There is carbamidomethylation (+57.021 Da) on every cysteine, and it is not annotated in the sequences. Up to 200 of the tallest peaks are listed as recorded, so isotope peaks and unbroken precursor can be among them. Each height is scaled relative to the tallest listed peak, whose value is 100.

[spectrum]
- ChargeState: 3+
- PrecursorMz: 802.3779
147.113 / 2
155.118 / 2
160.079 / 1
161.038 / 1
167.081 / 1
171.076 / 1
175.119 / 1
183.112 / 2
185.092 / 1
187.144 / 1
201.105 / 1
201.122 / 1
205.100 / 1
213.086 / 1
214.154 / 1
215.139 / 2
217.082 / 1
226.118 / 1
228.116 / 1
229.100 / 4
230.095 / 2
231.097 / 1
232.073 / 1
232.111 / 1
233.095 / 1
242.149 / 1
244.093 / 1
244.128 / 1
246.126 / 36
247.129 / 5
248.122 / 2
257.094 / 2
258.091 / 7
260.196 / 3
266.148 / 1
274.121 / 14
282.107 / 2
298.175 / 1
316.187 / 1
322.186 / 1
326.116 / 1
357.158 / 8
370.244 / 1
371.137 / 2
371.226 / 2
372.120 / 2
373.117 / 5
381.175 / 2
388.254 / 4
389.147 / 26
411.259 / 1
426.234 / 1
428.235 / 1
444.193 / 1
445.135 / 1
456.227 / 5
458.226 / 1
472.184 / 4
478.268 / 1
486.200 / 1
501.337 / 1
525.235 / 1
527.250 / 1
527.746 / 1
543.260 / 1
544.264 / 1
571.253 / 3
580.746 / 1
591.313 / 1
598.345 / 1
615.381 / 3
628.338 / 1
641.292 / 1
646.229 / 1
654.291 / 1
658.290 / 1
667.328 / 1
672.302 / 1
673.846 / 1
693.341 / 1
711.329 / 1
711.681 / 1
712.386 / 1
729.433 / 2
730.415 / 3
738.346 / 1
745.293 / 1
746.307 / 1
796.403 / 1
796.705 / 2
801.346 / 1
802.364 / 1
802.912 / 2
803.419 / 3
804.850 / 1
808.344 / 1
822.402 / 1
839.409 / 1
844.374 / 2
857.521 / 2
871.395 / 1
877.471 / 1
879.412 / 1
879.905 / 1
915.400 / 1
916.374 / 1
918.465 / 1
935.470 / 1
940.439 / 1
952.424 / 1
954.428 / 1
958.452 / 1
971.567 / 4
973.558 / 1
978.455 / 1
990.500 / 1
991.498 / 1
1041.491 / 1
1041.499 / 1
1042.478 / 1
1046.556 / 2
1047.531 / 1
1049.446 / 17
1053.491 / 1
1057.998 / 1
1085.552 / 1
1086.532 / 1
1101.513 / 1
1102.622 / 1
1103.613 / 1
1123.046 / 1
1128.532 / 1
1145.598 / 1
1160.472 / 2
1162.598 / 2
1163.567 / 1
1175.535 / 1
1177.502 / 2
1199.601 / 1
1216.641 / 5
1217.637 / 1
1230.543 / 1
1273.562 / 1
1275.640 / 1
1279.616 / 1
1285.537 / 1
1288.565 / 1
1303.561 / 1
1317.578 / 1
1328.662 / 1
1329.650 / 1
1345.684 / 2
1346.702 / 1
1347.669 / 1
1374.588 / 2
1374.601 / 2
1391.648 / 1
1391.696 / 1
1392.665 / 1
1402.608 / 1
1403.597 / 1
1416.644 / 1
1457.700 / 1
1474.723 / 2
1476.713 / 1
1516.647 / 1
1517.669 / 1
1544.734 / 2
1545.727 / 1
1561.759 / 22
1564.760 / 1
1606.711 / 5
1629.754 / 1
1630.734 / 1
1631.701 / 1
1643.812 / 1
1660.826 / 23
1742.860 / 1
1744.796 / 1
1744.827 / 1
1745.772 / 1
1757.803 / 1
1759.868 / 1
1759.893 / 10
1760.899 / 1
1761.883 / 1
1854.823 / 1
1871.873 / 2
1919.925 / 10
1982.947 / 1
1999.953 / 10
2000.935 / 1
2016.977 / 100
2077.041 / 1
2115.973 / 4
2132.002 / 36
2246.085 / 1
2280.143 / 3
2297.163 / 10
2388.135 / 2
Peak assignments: y1 147.113; DP-CO internal 185.092; DP internal 213.086; IQ-CO internal 214.154; SE internal 217.082; PC-CO internal 230.095; PC-CO internal M+1 231.097; IQ internal 242.149; EN internal 244.093; a2 246.126; a2 M+1 247.129; PC internal 258.091; y2 260.196; b2 274.121; PCV internal 357.158; y3-H2O 370.244; b3-H2O 371.137; y3-NH3 371.226; DPC internal 373.117; y3 388.254; b3 389.147; PCVV internal 456.227; DPCV internal 472.184; b4 486.200; y4 501.337; PCVVS internal 543.260; y5 615.381; b5 646.229; PCVVSE internal 672.302; b6 745.293; prec-NH3^3 796.705; y14-NH3^2 822.402; b7 844.374; y7 857.521; y8 971.567; y18-NH3^2 1057.998; y19^2 1123.046; y10 1216.641; y10 M+1 1217.637; y11-NH3 1328.662; y11 1345.684; y12-NH3 1457.700; y12 1474.723; y13-NH3 1544.734; y13-NH3 M+1 1545.727; y13 1561.759; y14-NH3 1643.812; y14 1660.826; y15-NH3 1742.860; y15 1759.893; y15 M+1 1760.899; y16 1919.925; y17-NH3 1999.953; y17 2016.977; y18 2132.002
Rank 1: CLDPCVVSEENMNKNNIQLK - 0.99
Modifications: only the fixed ones | Chemical formula: C98H165N29O35S3 | Calculated mass: 2404.1185 Da | Mass error: -2.8 ppm | Intensity explained: 70% | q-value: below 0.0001 | Protein match: Complement factor H-related protein 5 (CFHR5, Q9BXR6) | Neutral mass: 2404.112 Da

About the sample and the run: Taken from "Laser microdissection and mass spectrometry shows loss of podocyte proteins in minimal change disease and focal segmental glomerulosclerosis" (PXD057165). The origin of the sample is Homo sapiens. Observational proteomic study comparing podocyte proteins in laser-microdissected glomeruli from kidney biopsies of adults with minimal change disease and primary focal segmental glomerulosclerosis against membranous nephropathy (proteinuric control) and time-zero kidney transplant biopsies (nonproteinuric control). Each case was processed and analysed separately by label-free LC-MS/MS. Experimental condition: material: kidney glomeruli (laser-microdissected, FFPE biopsy); clinical group: membranous nephropathy. Digest: trypsin. The instrument was Q Exactive.